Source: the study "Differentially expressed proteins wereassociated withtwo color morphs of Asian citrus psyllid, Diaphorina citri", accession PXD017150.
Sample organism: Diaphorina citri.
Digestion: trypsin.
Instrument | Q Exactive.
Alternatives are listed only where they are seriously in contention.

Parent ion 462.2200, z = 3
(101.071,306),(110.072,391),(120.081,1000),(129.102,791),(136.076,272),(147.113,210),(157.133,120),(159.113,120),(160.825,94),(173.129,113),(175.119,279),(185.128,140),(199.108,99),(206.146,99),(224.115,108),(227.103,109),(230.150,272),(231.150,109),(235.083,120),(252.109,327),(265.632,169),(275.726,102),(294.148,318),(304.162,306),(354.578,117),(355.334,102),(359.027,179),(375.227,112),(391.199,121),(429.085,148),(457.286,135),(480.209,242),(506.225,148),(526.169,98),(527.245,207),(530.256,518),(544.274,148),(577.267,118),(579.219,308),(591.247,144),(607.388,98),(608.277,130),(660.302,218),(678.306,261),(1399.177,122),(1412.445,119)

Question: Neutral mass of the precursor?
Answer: First m/z − 1.00728, then × 3: 1383.638 Da.

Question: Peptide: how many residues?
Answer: Peptide length = 12 residues.

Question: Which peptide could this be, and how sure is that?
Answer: KFDDATVQADM(+15.99)K
Conf.: 99%

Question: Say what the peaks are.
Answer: {"101.07": "immonium Q", "120.08": "immonium F", "129.10": "y1-H2O", "147.11": "y1", "230.15": "y2-CH4SO", "294.15": "y2", "391.20": "b3", "480.21": "y4", "506.23": "b4", "544.27": "y5-CH4SO", "577.27": "b5", "591.25": "y5-NH3", "608.28": "y5", "660.30": "b6-H2O", "678.31": "b6"}

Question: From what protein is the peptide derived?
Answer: Heat shock 70 kDa protein cognate 4-like isoform X1 (LOC103508277, A0A3Q0IQZ7), residues 77 to 88.

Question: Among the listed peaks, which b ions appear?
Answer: b3, b4, b5 and b6.

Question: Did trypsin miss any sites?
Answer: Count: 1. Location: after K1.

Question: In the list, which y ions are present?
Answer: y1, y2, y4 and y5.